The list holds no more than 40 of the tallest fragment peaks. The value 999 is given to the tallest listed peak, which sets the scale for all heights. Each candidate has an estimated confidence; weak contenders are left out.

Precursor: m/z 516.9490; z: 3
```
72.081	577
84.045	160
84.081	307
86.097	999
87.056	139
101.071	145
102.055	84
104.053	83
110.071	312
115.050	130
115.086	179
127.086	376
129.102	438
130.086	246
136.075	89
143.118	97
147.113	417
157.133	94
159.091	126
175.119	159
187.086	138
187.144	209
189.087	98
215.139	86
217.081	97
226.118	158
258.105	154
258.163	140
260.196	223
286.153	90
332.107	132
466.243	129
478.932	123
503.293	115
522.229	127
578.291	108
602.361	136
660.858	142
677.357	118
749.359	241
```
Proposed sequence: GGPQQIQHAQMIIK (90%)
PTMs: none; Backbone bonds with an ion: 4 of 13; Measured neutral mass: 1547.825 Da
Labelled peaks: 84.045 -> Imm-Q-17, 84.081 -> Imm-K-17, 86.097 -> Imm-L/I, 87.056 -> a2, 101.071 -> Imm-Q, 104.053 -> Imm-M, 110.071 -> Imm-H, 115.050 -> b2, 129.102 -> y1-18, 130.086 -> y1-17, 147.113 -> y1, 187.144 -> y3^2, 260.196 -> y2, 478.932 -> y12^3, 660.858 -> y11-17^2

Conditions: Taxonomy: Trichoplax sp. H2. Sample details: material: whole animals. Digestion was done with trypsin. Data were collected with HCD fragmentation on Q Exactive.